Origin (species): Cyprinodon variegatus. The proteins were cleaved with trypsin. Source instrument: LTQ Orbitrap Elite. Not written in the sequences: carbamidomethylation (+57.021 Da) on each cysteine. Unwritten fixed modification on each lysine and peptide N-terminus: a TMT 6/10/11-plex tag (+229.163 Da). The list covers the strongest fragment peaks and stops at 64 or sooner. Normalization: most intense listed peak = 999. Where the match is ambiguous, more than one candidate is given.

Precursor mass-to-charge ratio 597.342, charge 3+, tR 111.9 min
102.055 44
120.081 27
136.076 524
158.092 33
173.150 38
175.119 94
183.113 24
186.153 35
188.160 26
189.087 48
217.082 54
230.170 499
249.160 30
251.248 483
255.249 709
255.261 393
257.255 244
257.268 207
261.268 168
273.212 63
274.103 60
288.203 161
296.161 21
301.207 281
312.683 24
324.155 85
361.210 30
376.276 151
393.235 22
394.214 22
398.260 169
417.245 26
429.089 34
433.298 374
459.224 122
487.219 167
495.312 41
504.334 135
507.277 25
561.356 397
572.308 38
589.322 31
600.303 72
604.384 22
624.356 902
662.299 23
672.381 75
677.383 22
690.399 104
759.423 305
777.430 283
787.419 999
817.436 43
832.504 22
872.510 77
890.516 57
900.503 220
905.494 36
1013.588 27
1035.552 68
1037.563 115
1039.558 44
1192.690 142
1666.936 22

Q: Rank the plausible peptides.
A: APPEYIISEGAGK (99%)

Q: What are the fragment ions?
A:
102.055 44 immonium E
120.081 27 unknown
136.076 524 immonium Y
158.092 33 unknown
173.150 38 unknown
175.119 94 unknown
183.113 24 unknown
186.153 35 unknown
188.160 26 unknown
189.087 48 internal-SE-CO
217.082 54 internal-SE
230.170 499 intact tag
249.160 30 unknown
251.248 483 unknown
255.249 709 unknown
255.261 393 unknown
257.255 244 unknown
257.268 207 unknown
261.268 168 unknown
273.212 63 a1
274.103 60 internal-SEG
288.203 161 unknown
296.161 21 unknown
301.207 281 b1
312.683 24 unknown
324.155 85 internal-PPE
361.210 30 unknown
376.276 151 y1
393.235 22 unknown
394.214 22 unknown
398.260 169 b2
417.245 26 unknown
429.089 34 unknown
433.298 374 y2
459.224 122 unknown
487.219 167 internal-PPEY
495.312 41 b3
504.334 135 y3
507.277 25 unknown
561.356 397 y4
572.308 38 unknown
589.322 31 unknown
600.303 72 internal-PPEYI
604.384 22 unknown
624.356 902 b4
662.299 23 unknown
672.381 75 y5-H2O
677.383 22 unknown
690.399 104 y5
759.423 305 y6-H2O
777.430 283 y6
787.419 999 b5
817.436 43 unknown
832.504 22 unknown
872.510 77 y7-H2O
890.516 57 y7
900.503 220 b6
905.494 36 unknown
1013.588 27 b7
1035.552 68 unknown
1037.563 115 unknown
1039.558 44 unknown
1192.690 142 unknown
1666.936 22 unknown

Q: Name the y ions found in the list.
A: y1, y2, y3, y4, y5, y6 and y7.

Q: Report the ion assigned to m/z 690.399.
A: Identity of m/z 690.399: y5 - the last 5 residues (EGAGK), charge 1+.

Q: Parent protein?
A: Sulfurtransferase (A0A3Q2CC19), residues 280 to 292.

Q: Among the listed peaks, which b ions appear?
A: b1, b2, b3, b4, b5, b6 and b7.